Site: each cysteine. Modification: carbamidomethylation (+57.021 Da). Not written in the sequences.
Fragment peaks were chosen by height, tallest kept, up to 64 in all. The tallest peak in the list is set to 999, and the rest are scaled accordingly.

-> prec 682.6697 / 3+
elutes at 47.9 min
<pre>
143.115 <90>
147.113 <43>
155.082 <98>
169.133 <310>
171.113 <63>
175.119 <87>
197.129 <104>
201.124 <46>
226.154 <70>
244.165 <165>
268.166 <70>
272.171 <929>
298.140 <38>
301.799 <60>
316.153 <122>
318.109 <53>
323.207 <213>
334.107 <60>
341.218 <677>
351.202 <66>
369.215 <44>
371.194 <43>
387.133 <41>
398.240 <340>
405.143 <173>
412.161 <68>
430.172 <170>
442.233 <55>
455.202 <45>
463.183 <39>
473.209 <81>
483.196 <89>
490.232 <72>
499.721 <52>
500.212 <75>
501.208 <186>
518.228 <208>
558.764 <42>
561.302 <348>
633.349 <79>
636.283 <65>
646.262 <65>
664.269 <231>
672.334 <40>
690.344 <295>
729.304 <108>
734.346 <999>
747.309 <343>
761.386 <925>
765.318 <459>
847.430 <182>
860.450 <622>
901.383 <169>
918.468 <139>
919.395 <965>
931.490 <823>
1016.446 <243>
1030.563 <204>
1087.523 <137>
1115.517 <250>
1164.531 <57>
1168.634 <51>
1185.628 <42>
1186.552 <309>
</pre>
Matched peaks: 147.113 y1, 155.082 int. PG, 169.133 int. PV-28, 171.113 y3^2, 197.129 int. PV, 226.154 y2-18, 244.165 y2, 268.166 int. PVA, 323.207 y3-18, 341.218 y3, 351.202 int. PGPV, 371.194 int. AVAE, 398.240 y4, 412.161 b3-18, 430.172 b3, 483.196 b4-18, 499.721 b9-18^2, 501.208 b4, 561.302 y5, 646.262 b5-18, 664.269 b5, 672.334 y6-18, 690.344 y6, 734.346 b14-18^2, 747.309 b6-18, 761.386 y7, 765.318 b6, 860.450 y8, 901.383 b8-18, 919.395 b8, 931.490 y9, 1016.446 b9, 1030.563 y10, 1087.523 a10, 1115.517 b10, 1186.552 b11
Peptide candidates:
- EYHAYTPGPVAVAEYGPPK - 99%
PTMs: none
Elemental formula: C96H136N22O28
Monoisotopic mass: 2044.9894 Da
Bonds covered: 15 of 18
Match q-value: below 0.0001
Order not shown by the fragments: E1-H3, P7-G8

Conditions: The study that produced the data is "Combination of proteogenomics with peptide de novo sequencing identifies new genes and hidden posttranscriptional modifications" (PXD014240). Sample from Sordaria macrospora. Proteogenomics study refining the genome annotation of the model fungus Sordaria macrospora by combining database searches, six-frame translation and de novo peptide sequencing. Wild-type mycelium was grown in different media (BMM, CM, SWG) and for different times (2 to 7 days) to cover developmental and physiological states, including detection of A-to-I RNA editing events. Experimental condition: strain: R19027 (wild type); genotype: wild type; genome: PRJNA391581; material: mycelium; time: 7 days; medium: BMM liquid medium; method: trypsin digestion, pH 8. Enzyme: trypsin.